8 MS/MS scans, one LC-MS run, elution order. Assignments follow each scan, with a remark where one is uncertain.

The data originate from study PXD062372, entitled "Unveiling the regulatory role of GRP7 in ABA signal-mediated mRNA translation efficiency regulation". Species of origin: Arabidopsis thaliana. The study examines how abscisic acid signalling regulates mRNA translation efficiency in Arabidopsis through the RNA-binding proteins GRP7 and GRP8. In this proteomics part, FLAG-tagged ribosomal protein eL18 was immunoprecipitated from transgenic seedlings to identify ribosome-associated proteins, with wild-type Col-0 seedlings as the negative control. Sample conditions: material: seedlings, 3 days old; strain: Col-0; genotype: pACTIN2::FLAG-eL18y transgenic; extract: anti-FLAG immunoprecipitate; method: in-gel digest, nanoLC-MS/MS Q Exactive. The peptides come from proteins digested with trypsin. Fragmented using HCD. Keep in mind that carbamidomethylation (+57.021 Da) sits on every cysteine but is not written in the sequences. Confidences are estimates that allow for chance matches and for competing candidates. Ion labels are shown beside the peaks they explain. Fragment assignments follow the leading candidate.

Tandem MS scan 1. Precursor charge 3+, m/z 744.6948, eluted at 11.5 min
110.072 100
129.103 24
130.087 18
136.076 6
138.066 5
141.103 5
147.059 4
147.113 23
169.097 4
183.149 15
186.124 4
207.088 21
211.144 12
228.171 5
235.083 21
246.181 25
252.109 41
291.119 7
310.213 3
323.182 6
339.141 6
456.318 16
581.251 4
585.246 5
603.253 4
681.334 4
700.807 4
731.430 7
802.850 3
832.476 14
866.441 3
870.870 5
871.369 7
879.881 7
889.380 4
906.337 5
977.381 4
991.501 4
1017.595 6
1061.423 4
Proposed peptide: no confident match

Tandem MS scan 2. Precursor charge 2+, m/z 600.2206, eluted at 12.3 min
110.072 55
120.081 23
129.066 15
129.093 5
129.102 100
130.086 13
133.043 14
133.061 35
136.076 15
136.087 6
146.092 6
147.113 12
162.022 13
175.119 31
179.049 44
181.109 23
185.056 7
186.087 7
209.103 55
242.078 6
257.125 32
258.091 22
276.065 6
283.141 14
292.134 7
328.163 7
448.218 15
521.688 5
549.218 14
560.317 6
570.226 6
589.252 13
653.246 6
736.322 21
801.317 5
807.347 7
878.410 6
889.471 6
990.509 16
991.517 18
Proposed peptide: no peptide assigned

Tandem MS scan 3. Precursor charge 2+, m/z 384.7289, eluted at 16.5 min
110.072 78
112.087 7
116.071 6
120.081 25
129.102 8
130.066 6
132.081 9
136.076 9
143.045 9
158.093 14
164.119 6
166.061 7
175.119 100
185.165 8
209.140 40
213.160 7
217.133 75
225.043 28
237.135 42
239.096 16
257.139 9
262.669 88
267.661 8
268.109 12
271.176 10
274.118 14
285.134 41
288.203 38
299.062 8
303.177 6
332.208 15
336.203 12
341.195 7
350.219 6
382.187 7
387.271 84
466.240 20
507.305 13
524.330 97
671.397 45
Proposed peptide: no confident match

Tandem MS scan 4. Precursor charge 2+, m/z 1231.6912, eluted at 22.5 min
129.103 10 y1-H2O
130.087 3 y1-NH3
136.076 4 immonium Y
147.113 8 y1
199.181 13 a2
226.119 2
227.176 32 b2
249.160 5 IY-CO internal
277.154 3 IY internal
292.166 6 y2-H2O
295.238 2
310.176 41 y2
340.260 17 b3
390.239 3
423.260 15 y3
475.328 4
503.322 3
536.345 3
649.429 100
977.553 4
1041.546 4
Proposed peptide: IIITTEDKRLLNAHGINHIYK
Certainty: favoured

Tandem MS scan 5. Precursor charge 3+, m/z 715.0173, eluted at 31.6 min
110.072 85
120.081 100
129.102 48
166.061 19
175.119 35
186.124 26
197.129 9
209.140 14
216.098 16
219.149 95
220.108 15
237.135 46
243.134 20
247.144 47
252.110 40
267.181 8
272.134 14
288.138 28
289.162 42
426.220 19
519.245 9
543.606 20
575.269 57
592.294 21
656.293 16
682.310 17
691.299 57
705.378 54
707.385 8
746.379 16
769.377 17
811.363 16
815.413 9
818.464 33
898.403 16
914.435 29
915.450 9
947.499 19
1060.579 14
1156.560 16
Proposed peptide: unassigned

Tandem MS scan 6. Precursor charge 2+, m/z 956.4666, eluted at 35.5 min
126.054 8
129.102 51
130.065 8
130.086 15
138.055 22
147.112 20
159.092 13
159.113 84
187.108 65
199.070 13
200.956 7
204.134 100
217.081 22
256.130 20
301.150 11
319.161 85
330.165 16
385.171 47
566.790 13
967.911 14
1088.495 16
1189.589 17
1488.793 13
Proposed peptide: none found

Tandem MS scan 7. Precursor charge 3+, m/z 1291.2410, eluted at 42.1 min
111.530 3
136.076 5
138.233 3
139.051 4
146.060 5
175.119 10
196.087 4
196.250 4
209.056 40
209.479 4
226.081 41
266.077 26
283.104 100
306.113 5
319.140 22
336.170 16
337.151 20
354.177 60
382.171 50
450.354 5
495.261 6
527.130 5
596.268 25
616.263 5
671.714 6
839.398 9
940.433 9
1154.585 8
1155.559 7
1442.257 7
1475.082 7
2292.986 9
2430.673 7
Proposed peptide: unknown

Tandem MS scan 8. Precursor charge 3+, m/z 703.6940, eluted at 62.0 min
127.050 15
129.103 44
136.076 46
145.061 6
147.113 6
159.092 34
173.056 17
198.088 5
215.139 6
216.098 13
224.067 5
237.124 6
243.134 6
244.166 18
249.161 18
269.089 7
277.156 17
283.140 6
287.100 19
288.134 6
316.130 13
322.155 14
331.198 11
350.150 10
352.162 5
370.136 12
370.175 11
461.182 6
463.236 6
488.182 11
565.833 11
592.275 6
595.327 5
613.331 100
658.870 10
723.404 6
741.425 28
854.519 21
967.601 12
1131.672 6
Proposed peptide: unassigned